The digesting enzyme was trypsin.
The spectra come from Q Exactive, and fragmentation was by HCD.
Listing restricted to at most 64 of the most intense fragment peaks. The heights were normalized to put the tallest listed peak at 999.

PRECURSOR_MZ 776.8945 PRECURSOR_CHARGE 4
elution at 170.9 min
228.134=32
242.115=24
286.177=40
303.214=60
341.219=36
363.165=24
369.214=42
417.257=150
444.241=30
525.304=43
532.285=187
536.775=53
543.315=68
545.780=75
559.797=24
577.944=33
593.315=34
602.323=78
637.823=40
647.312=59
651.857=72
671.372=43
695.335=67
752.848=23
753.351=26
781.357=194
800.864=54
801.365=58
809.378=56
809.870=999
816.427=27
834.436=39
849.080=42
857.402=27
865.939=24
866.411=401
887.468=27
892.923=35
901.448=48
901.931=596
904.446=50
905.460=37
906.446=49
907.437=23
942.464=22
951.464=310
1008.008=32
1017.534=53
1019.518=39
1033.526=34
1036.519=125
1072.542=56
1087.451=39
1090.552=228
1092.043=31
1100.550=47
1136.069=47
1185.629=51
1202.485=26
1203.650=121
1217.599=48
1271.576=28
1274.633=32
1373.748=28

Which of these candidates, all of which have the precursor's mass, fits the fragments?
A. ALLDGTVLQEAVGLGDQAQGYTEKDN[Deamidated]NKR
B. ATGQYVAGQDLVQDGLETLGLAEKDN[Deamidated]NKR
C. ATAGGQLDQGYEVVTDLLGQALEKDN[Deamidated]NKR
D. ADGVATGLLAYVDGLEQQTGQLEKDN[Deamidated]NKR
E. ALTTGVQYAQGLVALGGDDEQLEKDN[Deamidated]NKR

The answer is E. Ion matches (b and y): 5 for A, 7 for B, 6 for C, 7 for D and 29 for E.

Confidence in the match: fairly high
Lower-ranked matches: ALTTGVQYAQGLVALGGDDEQLEKDNN[Deamidated]KR, very low
Labelled peaks, taking the likeliest candidate: internal-VQ = 228.134 | b3 = 286.177 | y2 = 303.214 | internal-GLVA = 341.219 | internal-QYA = 363.165 | b4-18 = 369.214 | y3 = 417.257 | b5 = 444.241 | b6-18 = 525.304 | y4 = 532.285 | b6 = 543.315 | y15(3+) = 577.944 | y10(2+) = 637.823 | y5 = 647.312 | b7 = 671.372 | y11(2+) = 695.335 | y12(2+) = 752.848 | y12(2+) M+1 = 753.351 | y13(2+) = 781.357 | y14-18(2+) = 800.864 | y14-18(2+) M+1 = 801.365 | y14(2+) = 809.870 | b8-18 = 816.427 | b8 = 834.436 | y15-18(2+) = 857.402 | y15(2+) = 866.411 | b9-18 = 887.468 | y16-18(2+) = 892.923 | y16(2+) = 901.931 | y7 = 904.446 | y17-18(2+) = 942.464 | y17(2+) = 951.464 | y18(2+) = 1008.008 | y8 = 1017.534 | b10 = 1033.526 | y19(2+) = 1036.519 | b11-18 = 1072.542 | b11 = 1090.552 | y20-17(2+) = 1092.043 | y20(2+) = 1100.550 | y21(2+) = 1136.069 | b12-18 = 1185.629 | y22(2+) = 1217.599 | y10 = 1274.633 | b14 = 1373.748